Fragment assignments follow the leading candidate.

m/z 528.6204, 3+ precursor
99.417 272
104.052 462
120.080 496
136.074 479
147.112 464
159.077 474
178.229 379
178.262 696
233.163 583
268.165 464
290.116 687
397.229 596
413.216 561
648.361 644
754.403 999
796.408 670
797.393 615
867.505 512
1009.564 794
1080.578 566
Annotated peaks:
- y1 +K, 147.112
- y3 +HE, 413.216
- y6 +EVL, 754.403
- y7 +I, 867.505
- y9 +AA, 1009.564
- b2 +TG, 159.077
- b3 +M, 290.116
- imm M, 104.052
Best hit: TGMLTAAAIEVLHEK (99%)
Monoisotopic mass: 1582.8389 Da
Precursor error: +0.3 ppm
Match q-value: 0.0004
Measured neutral mass: 1582.839 Da

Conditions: Sample conditions: organism: Saccharomyces cerevisiae. Protein digestion was performed with trypsin. MS/MS fragmentation: HCD.